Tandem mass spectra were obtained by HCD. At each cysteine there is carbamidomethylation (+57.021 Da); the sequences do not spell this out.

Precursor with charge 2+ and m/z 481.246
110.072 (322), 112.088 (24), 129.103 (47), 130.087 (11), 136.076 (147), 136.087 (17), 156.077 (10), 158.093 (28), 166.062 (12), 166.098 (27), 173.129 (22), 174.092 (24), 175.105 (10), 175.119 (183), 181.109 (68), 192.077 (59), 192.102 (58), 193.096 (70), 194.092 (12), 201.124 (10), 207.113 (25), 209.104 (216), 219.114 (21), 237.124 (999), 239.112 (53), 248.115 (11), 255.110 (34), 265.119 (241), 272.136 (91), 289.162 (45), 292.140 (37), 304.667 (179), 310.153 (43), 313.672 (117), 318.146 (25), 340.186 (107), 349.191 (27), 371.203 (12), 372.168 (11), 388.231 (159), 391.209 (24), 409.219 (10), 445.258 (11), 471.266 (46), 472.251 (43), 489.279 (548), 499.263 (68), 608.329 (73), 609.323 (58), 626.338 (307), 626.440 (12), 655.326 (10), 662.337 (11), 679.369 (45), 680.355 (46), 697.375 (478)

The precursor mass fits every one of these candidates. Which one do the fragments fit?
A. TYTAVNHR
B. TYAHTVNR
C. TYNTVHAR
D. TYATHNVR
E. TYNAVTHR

Pick B, TYAHTVNR.

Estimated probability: 0.99
Annotation:
y1 175.119
y2 289.162
y3 388.231
y4 489.279
y5 626.338
y5++ 313.672
y6 697.375
y6++ 349.191
b2 265.119
y1-NH3 158.093
y2-NH3 272.136
y3-NH3 371.203
y4-H2O 471.266
y4-NH3 472.251
y5-H2O 608.329
y5-H2O++ 304.667
y6-H2O 679.369
y6-NH3 680.355
y6-H2O++ 340.186
b3-H2O 318.146
b6-H2O 655.326
a2 237.124
int(TV-CO) 173.129
int(AH-CO) 181.109
int(TV) 201.124
int(AH) 209.104
int(HT) 239.112
int(AHT-H2O) 292.140
int(AHT) 310.153
int(YAH) 372.168
int(AHTV) 409.219
immonium H 110.072
immonium R-NH3 112.088
immonium Y 136.076